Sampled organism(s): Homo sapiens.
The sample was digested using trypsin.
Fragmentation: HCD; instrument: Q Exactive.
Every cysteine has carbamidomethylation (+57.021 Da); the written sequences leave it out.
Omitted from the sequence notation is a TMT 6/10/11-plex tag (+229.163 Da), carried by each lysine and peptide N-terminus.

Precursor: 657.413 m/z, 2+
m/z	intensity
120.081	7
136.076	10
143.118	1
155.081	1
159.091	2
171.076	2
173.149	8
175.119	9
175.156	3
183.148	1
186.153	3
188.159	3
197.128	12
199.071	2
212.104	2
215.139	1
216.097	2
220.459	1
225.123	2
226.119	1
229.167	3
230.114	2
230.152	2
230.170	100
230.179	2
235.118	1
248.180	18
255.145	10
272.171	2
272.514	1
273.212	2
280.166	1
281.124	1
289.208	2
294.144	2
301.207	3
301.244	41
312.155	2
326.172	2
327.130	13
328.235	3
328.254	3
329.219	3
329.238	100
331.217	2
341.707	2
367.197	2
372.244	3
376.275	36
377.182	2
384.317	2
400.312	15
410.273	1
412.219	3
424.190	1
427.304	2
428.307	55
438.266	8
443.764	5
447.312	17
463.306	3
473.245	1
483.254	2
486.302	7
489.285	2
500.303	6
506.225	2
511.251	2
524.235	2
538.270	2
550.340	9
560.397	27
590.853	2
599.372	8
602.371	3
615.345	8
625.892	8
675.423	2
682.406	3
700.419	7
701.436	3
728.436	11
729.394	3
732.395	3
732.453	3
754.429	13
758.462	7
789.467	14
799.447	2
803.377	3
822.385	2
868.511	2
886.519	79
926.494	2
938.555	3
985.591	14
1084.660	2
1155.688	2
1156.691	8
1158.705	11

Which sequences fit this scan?
* VVPGGDLAK	0.99

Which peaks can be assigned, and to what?
y1+ 376.275
y2+ 447.312
y3+ 560.397
y4+ 675.423
y6+ 789.467
y7+ 886.519
y7++ 443.764
y8+ 985.591
b1+ 329.238
b2+ 428.307
b6+ 754.429
b8+ 938.555
y7-H2O+ 868.511
a1+ 301.244
a2+ 400.312
internal PG 155.081
internal VP 197.128
internal PGG 212.104
internal PGGD 327.130
internal PGGDLA 511.251
intact tag 230.170

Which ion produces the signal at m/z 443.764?
The signal at m/z 443.764 is annotated y7++: the last 7 residues (PGGDLAK), charge 2+.

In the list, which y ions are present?
y1, y2, y3, y4, y6, y7 and y8.